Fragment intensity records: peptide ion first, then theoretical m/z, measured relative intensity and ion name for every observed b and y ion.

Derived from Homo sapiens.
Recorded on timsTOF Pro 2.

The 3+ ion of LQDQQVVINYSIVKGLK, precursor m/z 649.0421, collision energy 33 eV
    712.362 = 999 "b6"
    657.466 = 902 "y6"
    852.488 = 757 "y15 2+"
    794.975 = 676 "y14 2+"
    454.284 = 643 "y8 2+"
    617.382 = 611 "y11 2+"
    613.294 = 574 "b5"
    744.498 = 518 "y7"
    730.945 = 514 "y13 2+"
    811.431 = 501 "b7"
    666.916 = 498 "y12 2+"
    916.517 = 465 "y16 2+"
    900.007 = 457 "b16 2+"
    357.177 = 441 "b3"
    567.848 = 429 "y10 2+"
    1021.604 = 417 "y9"
    907.561 = 388 "y8"
    317.218 = 376 "y3"
    544.382 = 376 "y5"
    445.313 = 368 "y4"
    485.235 = 368 "b4"
    242.150 = 328 "b2"
    1332.825 = 328 "y12"
    1233.757 = 324 "y11"
    924.515 = 303 "b8"
    511.306 = 287 "y9 2+"
    1134.688 = 279 "y10"
    1038.558 = 89 "b9"

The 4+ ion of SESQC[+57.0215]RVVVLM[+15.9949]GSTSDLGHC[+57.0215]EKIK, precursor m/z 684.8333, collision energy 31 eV
    789.866 = 999 "y14 2+"
    847.373 = 826 "b7"
    716.348 = 755 "y13 2+"
    681.829 = 700 "b12 2+"
    492.768 = 539 "y8 2+"
    644.322 = 519 "y11 2+"
    846.408 = 476 "y15 2+"
    653.318 = 452 "b11 2+"
    424.190 = 433 "b7 2+"
    523.258 = 429 "b9 2+"
    687.838 = 417 "y12 2+"
    819.385 = 385 "b15 2+"
    961.951 = 381 "b18 2+"
    473.724 = 370 "b8 2+"
    895.942 = 354 "y16 2+"
    933.440 = 330 "b17 2+"
    407.716 = 326 "y6 2+"
    814.424 = 248 "y6"
    1158.594 = 236 "b10"
    677.365 = 224 "y5"
    725.345 = 224 "b13 2+"
    1186.589 = 165 "y10"
    1287.636 = 165 "y11"
    1362.650 = 90 "b12"
    946.441 = 71 "b8"
    871.445 = 39 "y7"
    1045.510 = 39 "b9"

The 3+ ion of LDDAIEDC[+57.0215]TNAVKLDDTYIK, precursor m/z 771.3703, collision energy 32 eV
    528.266 = 999 "b5"
    1100.010 = 948 "y19 2+"
    892.922 = 789 "y15 2+"
    415.182 = 785 "b4"
    949.464 = 644 "y16 2+"
    984.983 = 637 "y17 2+"
    1042.496 = 558 "y18 2+"
    344.145 = 539 "b3"
    1083.499 = 463 "b19 2+"
    498.274 = 442 "y8 2+"
    770.887 = 405 "y13 2+"
    640.348 = 387 "y11 2+"
    828.401 = 380 "y14 2+"
    754.362 = 366 "y6"
    1026.957 = 344 "b18 2+"
    547.808 = 315 "y9 2+"
    894.901 = 315 "b16 2+"
    995.541 = 286 "y8"
    657.309 = 235 "b6"
    1147.457 = 181 "b10"
    524.308 = 177 "y4"
    772.336 = 148 "b7"

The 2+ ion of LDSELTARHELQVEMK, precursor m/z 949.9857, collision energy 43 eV
    278.153 = 999 "y2"
    659.325 = 673 "b6"
    747.407 = 652 "y6"
    634.323 = 576 "y5"
    506.264 = 569 "y4"
    1240.647 = 562 "y10"
    876.450 = 513 "y7"
    1013.508 = 472 "y8"

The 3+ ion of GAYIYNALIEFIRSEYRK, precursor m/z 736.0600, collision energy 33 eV
    762.914 = 999 "b13 2+"
    958.025 = 993 "y15 2+"
    901.483 = 692 "y14 2+"
    292.129 = 658 "b3"
    568.277 = 599 "b5"
    670.870 = 590 "y10 2+"
    819.952 = 572 "y13 2+"
    727.412 = 498 "y11 2+"
    549.806 = 415 "y8 2+"
    762.930 = 400 "y12 2+"
    405.213 = 320 "b4"
    838.453 = 298 "y6"
    614.328 = 258 "y9 2+"
    1039.557 = 258 "y16 2+"
    682.320 = 246 "b6"
    466.277 = 240 "y3"
    1340.732 = 212 "y10"
    682.352 = 209 "y5"
    753.357 = 160 "b7"

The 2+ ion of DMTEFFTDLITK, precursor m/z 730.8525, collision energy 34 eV
    348.122 = 999 "b3"
    477.165 = 722 "b4"
    589.356 = 478 "y5"
    837.472 = 311 "y7"
    690.403 = 258 "y6"
    624.233 = 234 "b5"
    1214.630 = 158 "y10"
    984.540 = 143 "y8"
    1113.583 = 43 "y9"

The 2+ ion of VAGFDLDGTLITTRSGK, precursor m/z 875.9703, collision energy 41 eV
    490.230 = 999 "b5"
    1102.578 = 941 "b11"
    718.341 = 794 "b7"
    603.314 = 606 "b6"
    875.531 = 598 "y8"
    1148.627 = 581 "y11"
    762.447 = 573 "y7"
    649.363 = 549 "y6"
    1033.600 = 540 "y10"
    548.315 = 508 "y5"
    976.579 = 467 "y9"
    1261.711 = 459 "y12"

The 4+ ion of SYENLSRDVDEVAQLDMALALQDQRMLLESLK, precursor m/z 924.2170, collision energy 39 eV
    654.789 = 999 "b11 2+"
    739.842 = 993 "b13 2+"
    930.508 = 730 "y16 2+"
    803.871 = 701 "b14 2+"
    476.271 = 660 "y4"
    704.323 = 654 "b12 2+"
    1108.593 = 619 "y19 2+"
    864.987 = 526 "y15 2+"
    1308.570 = 508 "b11"
    965.432 = 502 "b8"
    1478.676 = 491 "b13"
    1044.563 = 438 "y18 2+"
    1193.645 = 421 "y21 2+"
    607.272 = 415 "b5"
    1064.501 = 368 "b9"
    1144.111 = 350 "y20 2+"
    988.021 = 345 "y17 2+"
    829.469 = 333 "y14 2+"
    1407.639 = 286 "b12"
    917.926 = 263 "b16 2+"
    1117.640 = 53 "y9"
    1179.528 = 53 "b10"

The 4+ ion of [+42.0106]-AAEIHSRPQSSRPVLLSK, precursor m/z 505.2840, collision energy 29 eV
    836.450 = 999 "b15 2+"
    314.135 = 922 "b3"
    796.455 = 898 "y14 2+"
    234.145 = 797 "y2"
    606.359 = 761 "y11 2+"
    560.281 = 738 "b10 2+"
    727.926 = 701 "y13 2+"
    807.411 = 559 "b7"

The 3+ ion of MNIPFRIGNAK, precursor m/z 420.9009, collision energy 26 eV
    902.521 = 999 "y8"
    451.764 = 951 "y8 2+"
    508.306 = 639 "y9 2+"
    565.327 = 440 "y10 2+"
    246.091 = 416 "b2"
    502.298 = 352 "y5"
    465.255 = 344 "b8 2+"
    805.468 = 316 "y7"
    658.399 = 196 "y6"
    389.214 = 184 "y4"
    332.193 = 144 "y3"

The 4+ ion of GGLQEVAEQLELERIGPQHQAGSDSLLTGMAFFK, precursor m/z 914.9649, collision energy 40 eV
    910.481 = 999 "b17 2+"
    700.349 = 624 "y6"
    914.480 = 624 "y8"
    1025.526 = 583 "b10"
    996.486 = 500 "y19 2+"
    512.287 = 462 "y4"
    584.304 = 398 "b6"
    912.442 = 375 "b9"
    643.327 = 370 "y5"
    655.341 = 361 "b7"
    485.235 = 351 "b5"
    801.396 = 333 "y7"
    356.193 = 250 "b4"
    1316.656 = 199 "y12"
    1396.695 = 130 "b13"
    1373.677 = 88 "y13"
    833.444 = 46 "b15 2+"

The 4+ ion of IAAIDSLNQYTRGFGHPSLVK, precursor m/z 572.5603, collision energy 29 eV
    858.963 = 999 "y15 2+"
    959.992 = 734 "y17 2+"
    1016.534 = 526 "y18 2+"
    737.430 = 486 "y7"
    872.942 = 473 "b16 2+"
    446.297 = 469 "y4"
    369.250 = 455 "b4"
    272.179 = 451 "y5 2+"
    681.370 = 438 "y12 2+"
    359.265 = 433 "y3"
    798.436 = 424 "b8"
    902.479 = 402 "y16 2+"
    599.838 = 385 "y11 2+"
    941.520 = 367 "y9"
    549.314 = 349 "y10 2+"
    256.166 = 314 "b3"
    543.350 = 314 "y5"
    745.399 = 314 "y13 2+"
    702.367 = 305 "b13 2+"
    1052.053 = 283 "y19 2+"
    802.421 = 261 "y14 2+"